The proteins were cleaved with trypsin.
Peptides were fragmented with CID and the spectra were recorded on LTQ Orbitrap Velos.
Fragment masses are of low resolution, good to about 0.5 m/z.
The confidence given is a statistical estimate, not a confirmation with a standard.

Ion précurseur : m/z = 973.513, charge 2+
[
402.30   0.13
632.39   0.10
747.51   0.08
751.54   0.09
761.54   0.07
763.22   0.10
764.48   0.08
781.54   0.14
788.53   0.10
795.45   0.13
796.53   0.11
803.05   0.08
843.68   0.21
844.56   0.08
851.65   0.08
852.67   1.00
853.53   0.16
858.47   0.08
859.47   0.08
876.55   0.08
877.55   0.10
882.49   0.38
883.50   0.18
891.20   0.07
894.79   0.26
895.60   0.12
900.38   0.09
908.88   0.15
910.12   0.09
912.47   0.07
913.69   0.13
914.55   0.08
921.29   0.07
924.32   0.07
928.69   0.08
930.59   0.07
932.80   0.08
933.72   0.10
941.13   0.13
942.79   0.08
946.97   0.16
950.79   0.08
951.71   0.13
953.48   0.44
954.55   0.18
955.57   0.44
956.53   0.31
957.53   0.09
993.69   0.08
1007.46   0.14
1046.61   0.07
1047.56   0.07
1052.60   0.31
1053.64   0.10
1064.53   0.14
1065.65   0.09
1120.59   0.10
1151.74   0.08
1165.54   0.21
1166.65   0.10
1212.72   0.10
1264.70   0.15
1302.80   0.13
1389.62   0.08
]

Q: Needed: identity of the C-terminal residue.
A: K, lysine.

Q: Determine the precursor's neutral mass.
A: 1945.011 Da. Working: subtract the proton mass 1.00728 from the m/z, then multiply by 2.

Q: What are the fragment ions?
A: 402.30 y4 | 632.39 y6 +DD | 795.45 y7 +Y | 882.49 y8 +S | 953.48 y9 +A | 1052.60 y10 +V | 1165.54 y11 +L | 1264.70 y12 +V | 852.67 y17^2 | 781.54 b8 | 993.69 b10 +LV | 1151.74 b12 +AS | 764.48 b8-NH3 | 876.55 b9-H2O | 1046.61 b11-H2O | 883.50 y8 iso1 | 954.55 y9 iso1 | 1053.64 y10 iso1 | 1166.65 y11 iso1

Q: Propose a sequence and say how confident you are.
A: EIPAGTLVLVASYDDPGTK
P(correct): 0.99
Other contenders: none in contention

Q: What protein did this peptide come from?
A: Actin-associated protein FAM107A (FAM3D, A0A5G2R7E3), residues 134 to 152 (not unique: other genes encoding it, 3).

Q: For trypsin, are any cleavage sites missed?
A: Count: 0.

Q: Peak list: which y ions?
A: y4, y6, y7, y8, y9, y10, y11, y12 and y17.